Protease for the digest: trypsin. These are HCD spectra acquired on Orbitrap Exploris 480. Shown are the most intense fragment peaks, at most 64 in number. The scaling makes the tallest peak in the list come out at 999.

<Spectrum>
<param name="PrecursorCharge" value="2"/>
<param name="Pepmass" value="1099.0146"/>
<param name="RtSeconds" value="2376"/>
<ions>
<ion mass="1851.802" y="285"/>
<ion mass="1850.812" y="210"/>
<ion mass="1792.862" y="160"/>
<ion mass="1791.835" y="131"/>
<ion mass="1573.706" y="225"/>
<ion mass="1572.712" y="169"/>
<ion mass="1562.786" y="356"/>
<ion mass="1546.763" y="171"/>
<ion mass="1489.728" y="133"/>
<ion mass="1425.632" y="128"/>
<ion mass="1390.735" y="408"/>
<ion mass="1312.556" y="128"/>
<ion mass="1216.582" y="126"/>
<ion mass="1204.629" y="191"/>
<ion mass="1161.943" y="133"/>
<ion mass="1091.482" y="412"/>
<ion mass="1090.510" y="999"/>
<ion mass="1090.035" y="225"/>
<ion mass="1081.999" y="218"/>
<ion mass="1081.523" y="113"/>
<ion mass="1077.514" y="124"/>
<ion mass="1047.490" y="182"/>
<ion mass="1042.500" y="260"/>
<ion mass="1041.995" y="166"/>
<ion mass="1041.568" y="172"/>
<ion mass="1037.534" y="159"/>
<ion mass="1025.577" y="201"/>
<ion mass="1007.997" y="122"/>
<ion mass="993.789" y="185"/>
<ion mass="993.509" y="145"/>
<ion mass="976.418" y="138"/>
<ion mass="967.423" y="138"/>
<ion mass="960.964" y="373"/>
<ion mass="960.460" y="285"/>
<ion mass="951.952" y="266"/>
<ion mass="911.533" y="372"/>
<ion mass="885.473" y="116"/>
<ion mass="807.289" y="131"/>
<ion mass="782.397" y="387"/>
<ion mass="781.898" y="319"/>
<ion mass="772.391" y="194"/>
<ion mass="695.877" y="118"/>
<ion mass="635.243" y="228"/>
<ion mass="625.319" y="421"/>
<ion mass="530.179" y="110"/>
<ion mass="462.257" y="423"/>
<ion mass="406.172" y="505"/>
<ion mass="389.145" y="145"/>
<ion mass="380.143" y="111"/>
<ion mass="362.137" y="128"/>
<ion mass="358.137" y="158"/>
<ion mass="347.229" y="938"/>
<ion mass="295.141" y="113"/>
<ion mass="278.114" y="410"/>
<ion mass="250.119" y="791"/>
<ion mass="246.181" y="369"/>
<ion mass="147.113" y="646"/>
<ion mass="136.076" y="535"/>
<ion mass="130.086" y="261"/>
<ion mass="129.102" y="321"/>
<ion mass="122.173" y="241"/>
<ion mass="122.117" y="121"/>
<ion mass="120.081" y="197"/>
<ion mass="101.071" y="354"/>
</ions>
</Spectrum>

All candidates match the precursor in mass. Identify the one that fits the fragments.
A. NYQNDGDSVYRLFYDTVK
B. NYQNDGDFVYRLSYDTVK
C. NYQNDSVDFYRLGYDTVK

Answer: A, NYQNDGDSVYRLFYDTVK. Looking at matched b and y ions, we get 24 for A, 19 for B and 16 for C.

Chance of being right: 99%
Annotated peaks: 101.071: imm Q, 120.081: imm F, 129.102: y(1)-18, 130.086: y(1)-17, 136.076: imm Y, 147.113: y(1), 246.181: y(2), 250.119: a(2), 278.114: b(2), 347.229: y(3), 358.137: int QND, 362.137: int YDT-18, 380.143: int YDT, 389.145: b(3)-17, 406.172: b(3), 462.257: y(4), 625.319: y(5), 635.243: b(5), 695.877: y(11)^2, 772.391: y(6), 781.898: y(13)^2, 782.397: y(13)^2 13C, 807.289: b(7), 885.473: y(7), 951.952: y(16)-17^2, 960.460: y(16)^2, 960.964: y(16)^2 13C, 967.423: b(16)-18^2, 976.418: b(16)^2, 1041.568: y(8), 1041.995: y(17)^2, 1042.500: y(17)^2 13C, 1090.510: precursor-17^2, 1204.629: y(9), 1312.556: b(11), 1390.735: y(11), 1425.632: b(12), 1562.786: y(13), 1572.712: b(13), 1573.706: b(13) 13C, 1850.812: b(15), 1851.802: b(15) 13C